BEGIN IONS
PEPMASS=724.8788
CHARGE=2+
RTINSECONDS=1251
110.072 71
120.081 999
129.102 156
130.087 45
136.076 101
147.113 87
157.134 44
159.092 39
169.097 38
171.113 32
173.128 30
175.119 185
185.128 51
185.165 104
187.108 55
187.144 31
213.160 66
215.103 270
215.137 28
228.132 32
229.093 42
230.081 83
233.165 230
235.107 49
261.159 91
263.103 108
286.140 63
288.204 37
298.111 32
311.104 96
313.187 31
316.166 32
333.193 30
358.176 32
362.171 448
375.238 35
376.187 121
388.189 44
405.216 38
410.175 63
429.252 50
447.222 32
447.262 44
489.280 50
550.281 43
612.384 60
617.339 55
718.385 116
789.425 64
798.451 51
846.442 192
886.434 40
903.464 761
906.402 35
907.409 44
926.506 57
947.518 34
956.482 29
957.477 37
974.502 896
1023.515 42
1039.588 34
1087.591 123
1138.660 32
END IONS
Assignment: VDFIAGGATQNSIR (prob. 99%)
PTMs: none; Chemical formula: C62H101N19O21; Monoisotopic mass: 1447.7419 Da; Precursor error: +0.8 ppm; Cleavages seen: 12 of 13; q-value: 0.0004; Residues whose order the peaks leave open: V1-D2
Fragment annotation:
m/z 175.12: y1+
m/z 288.20: y2+
m/z 375.24: y3+
m/z 489.28: y4+
m/z 617.34: y5+
m/z 718.39: y6+
m/z 789.43: y7+
m/z 846.44: y8+
m/z 903.46: y9+
m/z 974.50: y10+
m/z 1087.59: y11+
m/z 215.10: b2+
m/z 362.17: b3+
m/z 886.43: y9-NH3+
m/z 956.48: y10-H2O+
m/z 957.48: y10-NH3+
m/z 187.11: a2+
m/z 157.13: internal IA-CO
m/z 185.13: internal IA
m/z 233.17: internal FI-CO
m/z 235.11: internal DF-CO
m/z 261.16: internal FI
m/z 263.10: internal DF
m/z 376.19: internal DFI
m/z 447.22: internal DFIA
m/z 120.08: imm. F

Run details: Protease for the digest: trypsin. Analysis was carried out on Q Exactive.